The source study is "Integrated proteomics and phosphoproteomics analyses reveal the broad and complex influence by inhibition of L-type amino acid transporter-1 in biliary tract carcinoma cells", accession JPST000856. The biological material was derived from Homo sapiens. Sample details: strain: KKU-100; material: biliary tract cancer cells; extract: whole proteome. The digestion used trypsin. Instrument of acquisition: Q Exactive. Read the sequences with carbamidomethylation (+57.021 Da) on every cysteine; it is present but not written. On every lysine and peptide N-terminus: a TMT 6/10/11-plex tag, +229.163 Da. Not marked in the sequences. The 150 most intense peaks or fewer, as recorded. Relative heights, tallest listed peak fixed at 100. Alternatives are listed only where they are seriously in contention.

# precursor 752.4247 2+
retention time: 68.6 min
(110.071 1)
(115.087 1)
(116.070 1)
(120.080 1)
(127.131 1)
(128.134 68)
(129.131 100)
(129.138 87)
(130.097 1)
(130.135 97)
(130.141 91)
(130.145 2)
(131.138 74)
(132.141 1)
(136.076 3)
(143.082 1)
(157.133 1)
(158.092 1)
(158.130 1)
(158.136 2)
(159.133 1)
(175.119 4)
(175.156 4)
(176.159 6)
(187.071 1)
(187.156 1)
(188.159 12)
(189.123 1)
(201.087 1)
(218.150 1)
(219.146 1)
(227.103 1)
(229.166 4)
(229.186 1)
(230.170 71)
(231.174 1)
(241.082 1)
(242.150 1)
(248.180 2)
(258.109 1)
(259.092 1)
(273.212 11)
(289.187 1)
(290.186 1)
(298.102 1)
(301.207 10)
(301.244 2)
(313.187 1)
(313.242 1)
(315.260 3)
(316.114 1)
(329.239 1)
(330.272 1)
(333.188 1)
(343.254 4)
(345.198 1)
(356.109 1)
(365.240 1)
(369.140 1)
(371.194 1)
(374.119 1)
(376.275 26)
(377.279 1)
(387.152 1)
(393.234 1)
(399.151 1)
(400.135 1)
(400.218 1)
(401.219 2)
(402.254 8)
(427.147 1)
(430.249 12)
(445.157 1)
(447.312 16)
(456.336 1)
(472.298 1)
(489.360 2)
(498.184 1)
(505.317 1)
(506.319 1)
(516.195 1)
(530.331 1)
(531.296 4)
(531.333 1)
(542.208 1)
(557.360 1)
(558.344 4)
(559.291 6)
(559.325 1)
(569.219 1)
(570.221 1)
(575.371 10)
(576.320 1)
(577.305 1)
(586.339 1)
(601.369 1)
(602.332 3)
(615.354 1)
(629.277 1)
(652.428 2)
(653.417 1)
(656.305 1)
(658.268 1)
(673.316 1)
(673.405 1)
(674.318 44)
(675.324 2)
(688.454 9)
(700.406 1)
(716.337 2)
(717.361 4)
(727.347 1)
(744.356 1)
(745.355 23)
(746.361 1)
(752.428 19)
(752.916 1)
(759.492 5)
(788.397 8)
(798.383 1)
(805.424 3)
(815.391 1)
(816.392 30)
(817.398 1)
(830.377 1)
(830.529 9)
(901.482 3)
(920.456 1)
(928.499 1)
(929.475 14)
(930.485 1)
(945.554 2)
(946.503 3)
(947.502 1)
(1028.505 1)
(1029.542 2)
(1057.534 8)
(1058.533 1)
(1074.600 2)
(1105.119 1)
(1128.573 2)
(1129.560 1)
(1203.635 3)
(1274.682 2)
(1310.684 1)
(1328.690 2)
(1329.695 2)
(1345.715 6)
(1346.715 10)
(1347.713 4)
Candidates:
1. AEEDAALQAK 0.99
PTMs: only the fixed ones
Molecular formula: C59[13C]8H112N14[15N]2O22
Theoretical neutral mass: 1502.8346 Da
Share of listed intensity explained: 86%
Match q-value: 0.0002
Taxon: Homo sapiens
Residues the ladder does not order: none
Peak annotations: 115.087 -> int AA-CO | 127.131 -> reporter ion | 128.134 -> reporter ion | 129.131 -> reporter ion | 129.138 -> reporter ion | 130.135 -> reporter ion | 130.141 -> reporter ion | 130.145 -> reporter ion | 131.138 -> reporter ion | 132.141 -> reporter ion iso1 | 143.082 -> int AA | 187.071 -> int DA | 230.170 -> whole tag | 231.174 -> whole tag iso1 | 241.082 -> int EE-H2O | 242.150 -> int LQ | 258.109 -> int DAA | 259.092 -> int EE | 273.212 -> a1 | 298.102 -> int EDA-H2O | 301.207 -> b1 | 313.187 -> int ALQ | 316.114 -> int EDA | 356.109 -> int EED-H2O | 371.194 -> int DAAL | 374.119 -> int EED | 376.275 -> y1 | 377.279 -> y1 iso1 | 387.152 -> int EDAA | 402.254 -> a2 | 430.249 -> b2 | 445.157 -> int EEDA | 447.312 -> y2 | 531.296 -> a3 | 557.360 -> y3-H2O | 558.344 -> y3-NH3 | 559.291 -> b3 | 575.371 -> y3 | 656.305 -> b4-H2O | 674.318 -> b4 | 675.324 -> b4 iso1 | 688.454 -> y4 | 717.361 -> a5 | 727.347 -> b5-H2O | 745.355 -> b5 | 746.361 -> b5 iso1 | 752.428 -> parent++ | 759.492 -> y5 | 788.397 -> a6 | 798.383 -> b6-H2O | 816.392 -> b6 | 817.398 -> b6 iso1 | 830.529 -> y6 | 901.482 -> a7 | 929.475 -> b7 | 930.485 -> b7 iso1 | 945.554 -> y7 | 1029.542 -> a8 | 1057.534 -> b8 | 1058.533 -> b8 iso1 | 1074.600 -> y8 | 1128.573 -> b9 | 1203.635 -> y9